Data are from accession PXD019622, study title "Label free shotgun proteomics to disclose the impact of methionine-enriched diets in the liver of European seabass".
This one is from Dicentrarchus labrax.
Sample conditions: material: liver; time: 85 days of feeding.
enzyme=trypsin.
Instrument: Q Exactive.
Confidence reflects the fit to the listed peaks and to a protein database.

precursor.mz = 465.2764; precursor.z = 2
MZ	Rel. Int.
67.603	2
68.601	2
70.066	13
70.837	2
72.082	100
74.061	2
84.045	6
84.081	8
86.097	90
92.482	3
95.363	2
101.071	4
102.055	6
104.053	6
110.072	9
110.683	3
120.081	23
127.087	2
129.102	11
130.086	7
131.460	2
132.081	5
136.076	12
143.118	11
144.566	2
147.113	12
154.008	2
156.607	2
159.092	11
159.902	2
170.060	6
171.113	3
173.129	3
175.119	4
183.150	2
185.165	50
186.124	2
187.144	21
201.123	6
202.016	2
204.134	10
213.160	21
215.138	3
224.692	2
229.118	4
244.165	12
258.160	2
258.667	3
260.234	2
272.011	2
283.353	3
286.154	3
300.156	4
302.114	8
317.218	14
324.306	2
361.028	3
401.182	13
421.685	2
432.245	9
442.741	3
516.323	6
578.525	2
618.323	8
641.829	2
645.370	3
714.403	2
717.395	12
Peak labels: 147.113 y1 +K, 204.134 y2 +G, 317.218 y3 +I, 432.245 y4 +D, 618.323 y5 +W, 717.395 y6 +V, 213.160 b2 +VL, 129.102 y1-H2O, 130.086 y1-NH3, 186.124 y2-H2O, 185.165 a2, 143.118 internal IG-CO, 171.113 internal IG, 201.123 internal DI-CO, 229.118 internal DI, 258.160 internal VW-CO, 286.154 internal VW, 302.114 internal WD, 401.182 internal VWD, 72.082 imm(V), 84.081 imm(K-NH3), 86.097 imm(L/I), 159.092 imm(W)
Proposed peptide: VLVWDIGK (99%)
Modifications: none | Chemical formula: C45H72N10O11 | Precursor error: +0.0 ppm | Share of listed intensity explained: 66% | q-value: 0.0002 | Protein's organism: Dicentrarchus labrax | Measured neutral mass: 928.538 Da | Residues the ladder does not order: V1-L2